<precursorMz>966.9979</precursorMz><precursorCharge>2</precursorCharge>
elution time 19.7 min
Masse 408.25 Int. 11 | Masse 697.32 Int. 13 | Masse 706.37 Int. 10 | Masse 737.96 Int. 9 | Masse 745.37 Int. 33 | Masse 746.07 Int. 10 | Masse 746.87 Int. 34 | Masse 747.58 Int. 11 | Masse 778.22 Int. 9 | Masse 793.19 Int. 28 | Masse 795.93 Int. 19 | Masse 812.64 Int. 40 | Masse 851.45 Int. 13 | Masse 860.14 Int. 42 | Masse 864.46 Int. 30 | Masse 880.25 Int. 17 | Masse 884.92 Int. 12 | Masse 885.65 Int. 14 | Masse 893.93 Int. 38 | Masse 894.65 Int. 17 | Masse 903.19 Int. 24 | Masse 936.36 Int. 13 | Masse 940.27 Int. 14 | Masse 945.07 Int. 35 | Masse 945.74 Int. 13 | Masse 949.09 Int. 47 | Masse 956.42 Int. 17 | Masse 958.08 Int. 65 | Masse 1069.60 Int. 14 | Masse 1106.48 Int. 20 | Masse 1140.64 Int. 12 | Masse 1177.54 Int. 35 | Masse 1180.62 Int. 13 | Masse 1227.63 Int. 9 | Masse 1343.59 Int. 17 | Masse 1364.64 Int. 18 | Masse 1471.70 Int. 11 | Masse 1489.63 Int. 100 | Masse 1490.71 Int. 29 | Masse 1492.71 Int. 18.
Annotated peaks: 697.32 [y12++], 706.37 [y5+], 745.37 [y13++], 746.87 [b15++], 793.19 [y6+], 795.93 [y14++], 812.64 [b16++], 860.14 [y16++], 864.46 [y7+], 893.93 [b17++], 956.42 [b10+], 958.08 [prec-H2O++], 1069.60 [b11+], 1106.48 [y9+], 1140.64 [b12+], 1177.54 [y10+], 1227.63 [b13+], 1364.64 [b14+], 1471.70 [y13-H2O+], 1489.63 [y13+], 1490.71 [y13+ isotope], 1492.71 [b15+]
Sequence: TLGATPSKAEIASHQMYK
How sure: 99%
Molecular formula: C84H137N23O27S | Calculated monoisotopic mass: 1931.9775 Da | Share of listed intensity explained: 68% | Bonds covered: 14 of 17 | Source protein: Type II secretion system protein (FXB42_03750, A0A5D0WTF1) | Species: Acetobacterium wieringae

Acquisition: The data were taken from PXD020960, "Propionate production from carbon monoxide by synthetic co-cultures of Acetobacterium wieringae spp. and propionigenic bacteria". Organisms in this study: Acetobacterium wieringae and Anaerotignum neopropionicum DSM 3847. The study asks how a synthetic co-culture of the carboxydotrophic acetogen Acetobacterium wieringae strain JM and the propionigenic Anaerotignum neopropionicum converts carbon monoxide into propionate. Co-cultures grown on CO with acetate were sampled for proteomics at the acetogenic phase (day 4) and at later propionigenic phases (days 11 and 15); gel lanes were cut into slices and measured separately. Sample details: strain: Acetobacterium wieringae strain JM + Anaerotignum neopropionicum DSM 3847; material: cell pellet; treatment: carbon monoxide with 20 mM acetate; medium: basal medium with 1 mM formate, 0.1 g/L yeast extract, 20 mM acetate, CO/N2/CO2 (50:30:20) headspace; time: day 15; extract: SDS lysate, in-gel trypsin digest; fraction: gel slice 3. Proteins were subjected to digestion with trypsin. The fragmentation method was CID, and the measurements were made on LTQ Orbitrap. Fragment masses are of low resolution, good to about 0.5 m/z.